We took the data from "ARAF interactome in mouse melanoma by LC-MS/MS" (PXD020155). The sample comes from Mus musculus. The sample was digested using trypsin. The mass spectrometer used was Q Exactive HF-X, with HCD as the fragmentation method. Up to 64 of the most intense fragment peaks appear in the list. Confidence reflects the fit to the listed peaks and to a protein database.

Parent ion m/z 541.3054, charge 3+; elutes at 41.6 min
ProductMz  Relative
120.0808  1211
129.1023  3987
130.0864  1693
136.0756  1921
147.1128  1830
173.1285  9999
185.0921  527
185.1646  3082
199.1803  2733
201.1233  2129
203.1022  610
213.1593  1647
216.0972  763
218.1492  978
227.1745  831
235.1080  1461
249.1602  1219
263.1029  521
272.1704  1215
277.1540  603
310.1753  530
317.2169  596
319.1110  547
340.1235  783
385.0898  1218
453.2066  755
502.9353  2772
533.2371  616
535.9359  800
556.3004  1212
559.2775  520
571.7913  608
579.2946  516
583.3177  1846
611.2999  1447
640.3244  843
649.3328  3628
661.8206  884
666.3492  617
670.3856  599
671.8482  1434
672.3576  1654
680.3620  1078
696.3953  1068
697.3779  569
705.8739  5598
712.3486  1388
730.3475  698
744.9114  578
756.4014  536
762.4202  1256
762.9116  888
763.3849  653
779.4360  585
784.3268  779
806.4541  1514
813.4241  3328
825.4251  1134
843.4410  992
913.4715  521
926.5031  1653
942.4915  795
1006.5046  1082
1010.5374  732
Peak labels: 147.1128 (y1 +K); 756.4014 (y7); 813.4241 (y8 +G); 926.5031 (y9 +L); 227.1745 (b2 +IL); 583.3177 (b5 +QNN); 696.3953 (b6 +L); 129.1023 (y1-H2O); 130.0864 (y1-NH3); 680.3620 (b13-NH3^2); 199.1803 (a2)
Proposed peptide: ILQNNLLGSQGTHVK
Estimated confidence: 0.90
Modified residues: none
Elemental formula: C70H120N22O22
Mass error: -0.2 ppm
Cleavages seen: 6 of 14
Measured neutral mass: 1620.894 Da